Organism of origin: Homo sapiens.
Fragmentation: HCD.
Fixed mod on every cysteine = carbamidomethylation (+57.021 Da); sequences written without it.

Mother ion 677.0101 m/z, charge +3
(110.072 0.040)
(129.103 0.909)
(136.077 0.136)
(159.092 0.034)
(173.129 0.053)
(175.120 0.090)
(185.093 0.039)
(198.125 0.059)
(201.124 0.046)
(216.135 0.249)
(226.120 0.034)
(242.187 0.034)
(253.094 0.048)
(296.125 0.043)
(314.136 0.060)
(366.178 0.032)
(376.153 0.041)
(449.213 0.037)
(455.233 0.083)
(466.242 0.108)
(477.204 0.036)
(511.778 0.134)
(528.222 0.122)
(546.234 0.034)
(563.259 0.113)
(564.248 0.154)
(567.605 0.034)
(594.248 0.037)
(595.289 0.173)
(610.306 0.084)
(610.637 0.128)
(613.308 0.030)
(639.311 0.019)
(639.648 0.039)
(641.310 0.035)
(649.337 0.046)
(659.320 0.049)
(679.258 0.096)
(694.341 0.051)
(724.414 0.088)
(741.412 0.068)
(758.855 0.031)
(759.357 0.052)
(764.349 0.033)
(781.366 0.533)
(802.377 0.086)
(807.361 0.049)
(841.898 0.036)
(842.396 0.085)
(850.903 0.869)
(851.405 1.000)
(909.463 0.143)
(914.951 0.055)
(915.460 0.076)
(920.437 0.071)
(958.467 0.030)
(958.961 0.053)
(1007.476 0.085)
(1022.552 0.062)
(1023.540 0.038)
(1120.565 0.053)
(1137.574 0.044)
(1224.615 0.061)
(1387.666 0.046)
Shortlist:
1. LSKPSEYSDLKWEYQR (confident)
Modifications: none; Mass error: +6.5 ppm; Backbone bonds with an ion: 14 of 15; Source protein: Serine/threonine-protein kinase PAK 5 (PAK5, Q9P286)
Ions assigned: 136.077 [immonium Y], 159.092 [immonium W], 173.129 [a2], 175.120 [y1], 185.093 [internal PS], 198.125 [internal SK-H2O], 201.124 [b2], 216.135 [internal SK], 242.187 [internal LK], 296.125 [internal PSE-H2O], 314.136 [internal PSE], 449.213 [y3-NH3], 455.233 [y6^2], 466.242 [y3], 511.778 [y7^2], 567.605 [y13^3], 595.289 [y4], 610.306 [y14^3], 610.637 [y14^3 13C], 639.311 [y15^3], 639.648 [y15^3 13C], 679.258 [internal PSEYSD], 694.341 [y10^2], 758.855 [y11^2], 759.357 [y11^2 13C], 781.366 [y5], 802.377 [y12^2], 841.898 [y13-H2O^2], 842.396 [y13-NH3^2], 850.903 [y13^2], 851.405 [y13^2 13C], 909.463 [y6], 914.951 [y14^2], 915.460 [y14^2 13C], 958.467 [y15^2], 958.961 [y15^2 13C], 1007.476 [b9], 1022.552 [y7], 1120.565 [b10], 1137.574 [y8], 1224.615 [y9], 1387.666 [y10]